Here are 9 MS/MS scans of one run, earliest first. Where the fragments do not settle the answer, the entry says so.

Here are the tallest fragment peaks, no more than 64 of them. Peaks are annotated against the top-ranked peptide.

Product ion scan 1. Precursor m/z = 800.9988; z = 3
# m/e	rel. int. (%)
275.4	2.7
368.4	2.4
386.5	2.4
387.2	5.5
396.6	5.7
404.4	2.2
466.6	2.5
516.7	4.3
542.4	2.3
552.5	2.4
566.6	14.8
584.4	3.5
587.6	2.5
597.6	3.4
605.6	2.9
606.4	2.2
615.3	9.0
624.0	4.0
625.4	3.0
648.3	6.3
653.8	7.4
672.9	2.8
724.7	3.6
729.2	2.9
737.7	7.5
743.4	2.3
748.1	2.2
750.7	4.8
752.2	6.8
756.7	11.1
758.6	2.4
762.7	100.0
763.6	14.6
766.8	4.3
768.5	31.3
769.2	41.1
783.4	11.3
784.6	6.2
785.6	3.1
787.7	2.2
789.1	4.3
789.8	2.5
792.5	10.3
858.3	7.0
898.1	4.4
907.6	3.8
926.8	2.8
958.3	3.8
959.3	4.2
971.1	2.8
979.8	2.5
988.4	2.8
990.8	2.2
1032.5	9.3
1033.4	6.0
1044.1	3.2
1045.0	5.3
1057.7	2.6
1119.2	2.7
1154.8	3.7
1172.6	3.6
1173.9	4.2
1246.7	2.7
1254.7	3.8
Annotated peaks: 769.2: y14++
Peptide matches:
#1 ACEMNGEECAEDLRMLDASGEK (60%)

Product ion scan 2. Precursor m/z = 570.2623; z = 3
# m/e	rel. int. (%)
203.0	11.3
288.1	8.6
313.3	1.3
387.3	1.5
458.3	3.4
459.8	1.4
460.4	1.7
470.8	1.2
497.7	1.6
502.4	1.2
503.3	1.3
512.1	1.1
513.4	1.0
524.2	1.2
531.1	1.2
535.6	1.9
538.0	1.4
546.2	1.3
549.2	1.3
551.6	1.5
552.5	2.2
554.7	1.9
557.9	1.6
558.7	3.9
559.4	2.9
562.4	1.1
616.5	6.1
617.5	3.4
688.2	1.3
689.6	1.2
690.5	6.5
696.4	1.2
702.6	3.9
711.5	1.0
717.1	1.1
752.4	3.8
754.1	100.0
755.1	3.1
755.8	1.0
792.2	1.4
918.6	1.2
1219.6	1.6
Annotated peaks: 754.1: y13++, 203.0: b2 +MA, 559.4: b5 +QEV
Peptide matches:
#1 MAQEVDTAQGAEM(ox)RR (60%)
#2 M(ox)AQEVDTAQGAEMRR (30%)

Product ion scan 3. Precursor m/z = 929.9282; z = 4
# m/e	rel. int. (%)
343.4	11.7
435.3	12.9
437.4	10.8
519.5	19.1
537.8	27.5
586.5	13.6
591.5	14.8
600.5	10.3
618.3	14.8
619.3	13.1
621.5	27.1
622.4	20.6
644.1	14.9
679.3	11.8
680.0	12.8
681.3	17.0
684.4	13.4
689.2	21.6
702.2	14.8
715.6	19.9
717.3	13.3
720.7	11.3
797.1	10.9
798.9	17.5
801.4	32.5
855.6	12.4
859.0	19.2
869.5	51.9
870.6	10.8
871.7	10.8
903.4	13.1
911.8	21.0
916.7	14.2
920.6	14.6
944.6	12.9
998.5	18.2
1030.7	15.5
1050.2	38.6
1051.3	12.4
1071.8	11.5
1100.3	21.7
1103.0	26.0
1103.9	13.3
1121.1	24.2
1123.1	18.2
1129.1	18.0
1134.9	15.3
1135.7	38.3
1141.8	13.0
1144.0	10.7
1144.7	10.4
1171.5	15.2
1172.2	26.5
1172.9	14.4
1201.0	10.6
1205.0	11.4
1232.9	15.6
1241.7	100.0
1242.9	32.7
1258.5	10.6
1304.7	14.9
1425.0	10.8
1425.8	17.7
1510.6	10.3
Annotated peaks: 869.5: y8, 435.3: y8++, 998.5: y9 +E, 1050.2: y19++, 1171.5: y22++ +GSV, 717.3: b6, 537.8: b9++ +EVE, 1304.7: b11 +ET, 1129.1: b21++, 1425.0: b26++, 870.6: y8 isotope
Peptide matches:
#1 TEEQKTEVEETAGSVPAEELVEM(ox)DAEPQEAEPAK (90%)

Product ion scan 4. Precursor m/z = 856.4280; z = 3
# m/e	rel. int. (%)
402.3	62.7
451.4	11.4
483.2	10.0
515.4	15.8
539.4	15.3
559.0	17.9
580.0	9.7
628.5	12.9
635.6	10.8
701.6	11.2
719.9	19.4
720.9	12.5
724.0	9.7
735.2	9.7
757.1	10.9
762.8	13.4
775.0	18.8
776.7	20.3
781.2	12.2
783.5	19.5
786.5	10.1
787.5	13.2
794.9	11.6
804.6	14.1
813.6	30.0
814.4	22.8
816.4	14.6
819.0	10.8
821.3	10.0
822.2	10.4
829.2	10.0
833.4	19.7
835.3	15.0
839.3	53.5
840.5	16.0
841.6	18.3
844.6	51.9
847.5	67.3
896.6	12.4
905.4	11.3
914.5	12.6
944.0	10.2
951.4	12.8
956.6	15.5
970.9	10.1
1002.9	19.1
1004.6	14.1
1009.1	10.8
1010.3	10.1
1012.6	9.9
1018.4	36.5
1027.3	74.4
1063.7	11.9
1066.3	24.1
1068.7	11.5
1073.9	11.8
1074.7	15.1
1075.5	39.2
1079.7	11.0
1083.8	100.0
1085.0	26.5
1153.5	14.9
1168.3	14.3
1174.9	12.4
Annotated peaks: 1004.6: y18++, 1153.5: b23++
Peptide matches:
#1 ALGSAGCSQLLAALTAYKQDDDLDK (80%)
#2 NGPGFHNDIDSNSTIQEILIPASK (5%)

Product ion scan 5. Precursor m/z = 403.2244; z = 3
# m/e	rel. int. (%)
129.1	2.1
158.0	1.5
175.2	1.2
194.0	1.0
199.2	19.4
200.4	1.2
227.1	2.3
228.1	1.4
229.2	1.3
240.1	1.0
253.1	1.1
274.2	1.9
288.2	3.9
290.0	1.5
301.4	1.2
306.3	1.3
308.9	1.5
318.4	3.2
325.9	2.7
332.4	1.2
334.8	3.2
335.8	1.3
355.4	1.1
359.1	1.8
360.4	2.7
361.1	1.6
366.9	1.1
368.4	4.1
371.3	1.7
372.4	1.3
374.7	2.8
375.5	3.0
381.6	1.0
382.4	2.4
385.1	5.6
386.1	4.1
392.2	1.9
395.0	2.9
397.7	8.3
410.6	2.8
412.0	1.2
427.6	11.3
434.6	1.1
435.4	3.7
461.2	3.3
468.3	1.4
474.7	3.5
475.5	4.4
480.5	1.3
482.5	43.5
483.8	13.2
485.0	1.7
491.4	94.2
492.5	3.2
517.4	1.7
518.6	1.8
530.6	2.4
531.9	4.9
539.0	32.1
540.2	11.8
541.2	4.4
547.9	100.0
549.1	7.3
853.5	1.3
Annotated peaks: nothing assigned
Peptide matches: no confident match

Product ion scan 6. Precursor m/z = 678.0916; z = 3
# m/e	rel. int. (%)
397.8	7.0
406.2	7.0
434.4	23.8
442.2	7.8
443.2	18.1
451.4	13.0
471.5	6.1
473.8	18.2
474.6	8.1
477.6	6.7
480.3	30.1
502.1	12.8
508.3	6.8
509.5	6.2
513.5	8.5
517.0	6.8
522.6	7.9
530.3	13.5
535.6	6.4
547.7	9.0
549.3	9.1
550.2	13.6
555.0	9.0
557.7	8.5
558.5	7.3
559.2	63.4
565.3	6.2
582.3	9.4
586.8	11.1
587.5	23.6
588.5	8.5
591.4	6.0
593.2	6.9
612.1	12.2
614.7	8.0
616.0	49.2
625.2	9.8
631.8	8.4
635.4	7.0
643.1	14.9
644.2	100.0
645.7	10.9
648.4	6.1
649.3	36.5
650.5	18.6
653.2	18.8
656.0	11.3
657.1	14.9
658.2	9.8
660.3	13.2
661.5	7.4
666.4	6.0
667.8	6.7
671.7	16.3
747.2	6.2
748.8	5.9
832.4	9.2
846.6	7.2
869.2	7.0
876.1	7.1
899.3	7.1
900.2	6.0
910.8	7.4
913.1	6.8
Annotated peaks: nothing assigned
Peptide matches: unassigned

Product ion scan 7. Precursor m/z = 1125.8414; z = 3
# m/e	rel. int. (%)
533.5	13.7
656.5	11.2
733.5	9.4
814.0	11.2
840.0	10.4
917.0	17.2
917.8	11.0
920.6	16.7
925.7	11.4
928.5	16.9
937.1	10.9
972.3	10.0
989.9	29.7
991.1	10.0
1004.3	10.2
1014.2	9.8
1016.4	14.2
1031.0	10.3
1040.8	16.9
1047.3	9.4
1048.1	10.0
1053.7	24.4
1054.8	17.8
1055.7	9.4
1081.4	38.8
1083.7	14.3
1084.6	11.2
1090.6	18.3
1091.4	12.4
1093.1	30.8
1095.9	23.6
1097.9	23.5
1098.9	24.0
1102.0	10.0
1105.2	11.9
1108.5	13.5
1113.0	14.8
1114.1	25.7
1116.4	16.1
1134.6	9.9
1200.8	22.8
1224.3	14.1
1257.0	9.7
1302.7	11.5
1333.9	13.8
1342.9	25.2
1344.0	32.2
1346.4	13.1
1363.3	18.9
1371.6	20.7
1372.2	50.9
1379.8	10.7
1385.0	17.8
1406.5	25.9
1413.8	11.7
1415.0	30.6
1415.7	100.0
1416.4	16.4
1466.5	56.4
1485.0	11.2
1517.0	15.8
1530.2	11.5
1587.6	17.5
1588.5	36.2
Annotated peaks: 917.0: y17++, 1344.0: y25++, 1372.2: y26++ +G, 1415.7: y27++ +S, 1466.5: y28++ +T, 1588.5: y30++ +DE, 1093.1: y31+++ +T
Peptide matches:
#1 VTDETSGCSLTCAQFHPDGLIFGTGTM[+15.9949]DSQIK (90%)

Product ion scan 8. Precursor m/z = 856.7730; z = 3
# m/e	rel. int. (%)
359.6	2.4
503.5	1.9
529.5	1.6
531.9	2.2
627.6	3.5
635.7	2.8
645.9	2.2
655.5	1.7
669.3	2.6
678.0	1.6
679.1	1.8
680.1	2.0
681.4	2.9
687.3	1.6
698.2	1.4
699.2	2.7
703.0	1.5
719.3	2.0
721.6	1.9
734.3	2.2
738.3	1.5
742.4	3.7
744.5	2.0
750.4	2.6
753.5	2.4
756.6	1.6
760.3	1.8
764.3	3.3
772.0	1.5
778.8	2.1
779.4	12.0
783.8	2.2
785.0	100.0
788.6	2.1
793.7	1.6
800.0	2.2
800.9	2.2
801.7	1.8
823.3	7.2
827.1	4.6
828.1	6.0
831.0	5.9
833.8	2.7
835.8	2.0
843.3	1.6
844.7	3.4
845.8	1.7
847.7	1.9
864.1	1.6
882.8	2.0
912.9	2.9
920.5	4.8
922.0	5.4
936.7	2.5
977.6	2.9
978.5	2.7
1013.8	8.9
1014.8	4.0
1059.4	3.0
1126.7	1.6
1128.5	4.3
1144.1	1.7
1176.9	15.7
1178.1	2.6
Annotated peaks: 800.0: y16++, 750.4: b15++, 1013.8: b20++
Peptide matches:
#1 GGKRSLGEQGSLEAENGEVQGPGALK (90%)

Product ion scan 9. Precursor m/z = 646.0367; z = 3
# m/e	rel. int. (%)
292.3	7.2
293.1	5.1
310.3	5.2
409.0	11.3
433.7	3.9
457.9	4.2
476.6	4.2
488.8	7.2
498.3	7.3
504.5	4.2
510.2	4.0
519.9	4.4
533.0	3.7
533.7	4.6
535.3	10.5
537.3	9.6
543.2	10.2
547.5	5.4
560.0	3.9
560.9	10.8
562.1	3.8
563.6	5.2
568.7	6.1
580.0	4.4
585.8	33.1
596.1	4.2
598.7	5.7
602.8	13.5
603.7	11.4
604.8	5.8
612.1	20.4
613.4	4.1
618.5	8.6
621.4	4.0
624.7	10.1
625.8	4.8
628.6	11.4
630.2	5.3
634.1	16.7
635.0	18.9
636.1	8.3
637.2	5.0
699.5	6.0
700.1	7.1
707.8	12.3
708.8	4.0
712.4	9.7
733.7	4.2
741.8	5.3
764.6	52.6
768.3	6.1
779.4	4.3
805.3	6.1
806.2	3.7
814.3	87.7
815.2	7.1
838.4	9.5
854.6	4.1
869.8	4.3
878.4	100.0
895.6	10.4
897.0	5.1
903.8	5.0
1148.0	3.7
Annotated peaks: 310.3: y2 +YK, 409.0: y3 +V, 537.3: y4 +Q, 634.1: y11++, 543.2: b10++, 764.6: b14++, 814.3: b15++ +V, 895.6: b16++ +Y, 624.7: y11-H2O++, 635.0: b12-H2O++
Peptide matches:
#1 SLLRSLLGMLSDLQVYK (90%)

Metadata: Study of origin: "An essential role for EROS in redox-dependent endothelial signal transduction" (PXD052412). The biological material was derived from Homo sapiens. Total protein extraction, reduction with DTT, alkylation with IAA, trypsin digestion; nano LC-MS/MS on an LTQ Orbitrap Elite. The sample: strain: HUVEC; material: cells. Digestion protease: trypsin. Instrument: LTQ Orbitrap Elite (fragmentation by CID). Expect fragment mass errors of up to 0.5 m/z.